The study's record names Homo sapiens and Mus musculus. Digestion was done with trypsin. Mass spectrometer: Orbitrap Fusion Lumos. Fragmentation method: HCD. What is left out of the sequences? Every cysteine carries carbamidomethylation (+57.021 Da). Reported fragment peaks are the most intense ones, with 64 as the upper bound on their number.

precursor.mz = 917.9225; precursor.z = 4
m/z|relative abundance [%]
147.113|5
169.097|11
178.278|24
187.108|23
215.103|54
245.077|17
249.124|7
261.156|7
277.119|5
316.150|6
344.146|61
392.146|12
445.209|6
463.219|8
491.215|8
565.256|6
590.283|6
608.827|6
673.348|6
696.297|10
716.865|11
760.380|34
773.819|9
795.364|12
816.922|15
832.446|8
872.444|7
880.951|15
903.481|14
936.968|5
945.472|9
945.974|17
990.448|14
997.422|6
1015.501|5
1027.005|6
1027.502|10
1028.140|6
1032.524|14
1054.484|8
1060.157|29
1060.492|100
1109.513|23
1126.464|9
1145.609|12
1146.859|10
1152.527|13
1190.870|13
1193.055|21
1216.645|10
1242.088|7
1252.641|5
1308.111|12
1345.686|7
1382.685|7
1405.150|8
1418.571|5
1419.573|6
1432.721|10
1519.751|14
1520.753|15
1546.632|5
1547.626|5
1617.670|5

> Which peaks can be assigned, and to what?
147.113 is y_1, 187.108 is a_2, 215.103 is b_2, 245.077 is internal DE, 249.124 is internal EF-CO, 261.156 is y_2, 277.119 is internal EF, 316.150 is a_3, 344.146 is b_3, 392.146 is internal DEF, 463.219 is a_4, 491.215 is b_4, 565.256 is internal PLCGH, 608.827 is y_11^2, 673.348 is y_12^2, 696.297 is internal PLCGHM, 716.865 is y_13^2, 760.380 is y_14^2, 816.922 is y_15^2, 832.446 is y_7, 872.444 is y_16-NH3^2, 880.951 is y_16^2, 903.481 is y_8, 945.472 is y_17^2, 945.974 is y_17^2 M+1, 1015.501 is y_9-NH3, 1027.005 is y_18^2, 1027.502 is y_18^2 M+1, 1032.524 is y_9, 1060.157 is y_28^3, 1060.492 is y_28^3 M+1, 1145.609 is y_10, 1216.645 is y_11, 1242.088 is y_22^2, 1345.686 is y_12, 1432.721 is y_13, 1519.751 is y_14, 1520.753 is y_14 M+1

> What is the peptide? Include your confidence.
{"VDEFPLCGHMVSDEYEQLSSEALEAARICANK": "confident"}

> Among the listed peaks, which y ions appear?
y1, y2, y7, y8, y9, y10, y11, y12, y13, y14, y15, y16, y17, y18, y22 and y28.

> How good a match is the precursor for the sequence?
Since the calculated m/z is 917.9221, the error works out to +0.4 ppm.

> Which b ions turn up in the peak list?
b2, b3 and b4.

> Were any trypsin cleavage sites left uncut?
The missed-cleavage count is 1, with no cut after R27.